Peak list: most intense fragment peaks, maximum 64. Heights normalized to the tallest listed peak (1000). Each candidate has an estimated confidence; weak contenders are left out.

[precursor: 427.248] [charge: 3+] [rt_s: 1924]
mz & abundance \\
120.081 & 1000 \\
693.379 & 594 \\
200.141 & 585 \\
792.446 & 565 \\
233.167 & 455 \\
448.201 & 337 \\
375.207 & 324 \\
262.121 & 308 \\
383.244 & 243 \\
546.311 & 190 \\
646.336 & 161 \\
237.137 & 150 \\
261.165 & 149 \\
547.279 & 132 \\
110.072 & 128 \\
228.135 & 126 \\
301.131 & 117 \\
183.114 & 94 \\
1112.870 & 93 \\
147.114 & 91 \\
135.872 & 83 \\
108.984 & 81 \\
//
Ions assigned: y(1) = 147.114, y(3) = 383.244, y(4) = 546.311, y(5) = 693.379, y(6) = 792.446, b(2) = 261.165, b(3) = 375.207, a(2) = 233.167, int NI-CO = 200.141, int NI = 228.135, int HV = 237.137, int FN = 262.121, int YH = 301.131, int FYH = 448.201, imm H = 110.072, imm F = 120.081
Assignment: LFNIVFYHVK
Estimated confidence: 99%
Mods: none; Molecular formula: C65H94N14O13; Intensity explained: 89%; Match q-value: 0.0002; From protein: Serine hydroxymethyltransferase (glyA, A0A4P6HII6); Position in protein: 135-144

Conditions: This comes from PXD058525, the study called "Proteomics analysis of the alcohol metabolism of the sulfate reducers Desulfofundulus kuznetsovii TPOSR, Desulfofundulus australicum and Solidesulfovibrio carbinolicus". The sample: material: cells; genotype: wild type; treatment: electron donor: ethanol; dose: 20 mM; medium: sulfate basal medium with cobalt and vitamin B12; time: mid-exponential phase. Enzymatic digestion was performed using trypsin. Fragment spectra were generated by HCD and measured on Orbitrap Exploris 480.